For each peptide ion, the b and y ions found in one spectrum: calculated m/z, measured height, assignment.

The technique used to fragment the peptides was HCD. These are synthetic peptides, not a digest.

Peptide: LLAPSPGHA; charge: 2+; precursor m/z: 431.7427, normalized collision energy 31
227.114 283 y2
227.175 663 b2
283.140 516 y6(2+)
284.135 98 y3
298.213 76 b3
318.659 28 y7(2+)
381.188 999 y4
468.220 320 y5
565.273 387 y6
636.310 323 y7
749.394 36 y8

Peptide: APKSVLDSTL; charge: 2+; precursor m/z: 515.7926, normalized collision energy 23
132.102 765 y1
169.097 92 b2
233.150 780 y2
297.192 109 b3
320.182 194 y3
356.205 129 b7(2+)
384.224 97 b4
399.721 207 b8(2+)
435.209 128 y4
450.245 633 b9(2+)
480.274 362 y9(2+)
483.293 215 b5
548.293 150 y5
596.377 548 b6
711.404 623 b7
734.393 42 y7
798.436 916 b8
862.488 153 y8
899.483 999 b9
959.541 56 y9

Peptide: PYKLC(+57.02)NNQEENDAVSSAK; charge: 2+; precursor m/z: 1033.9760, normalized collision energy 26
147.113 34 y1
218.150 128 y2
261.123 259 b2
305.182 270 y3
389.218 472 b3
392.214 956 y4
491.282 179 y5
502.302 515 b4
562.320 533 y6
662.333 200 b5
703.313 37 y13(2+)
776.376 211 b6
788.838 48 b13(2+)
791.389 286 y8
838.373 76 b14(2+)
881.889 46 b15(2+)
890.419 153 b7
903.918 999 y16(2+)
920.432 221 y9
925.405 55 b16(2+)
960.923 124 b17(2+)
985.450 237 y17(2+)
1018.477 217 b8
1049.475 273 y10
1147.520 177 b9
1177.533 179 y11
1276.563 163 b10
1291.576 237 y12
1405.619 228 y13
1505.633 282 b12
1565.650 339 y14
1576.670 49 b13
1675.738 168 b14
1678.734 192 y15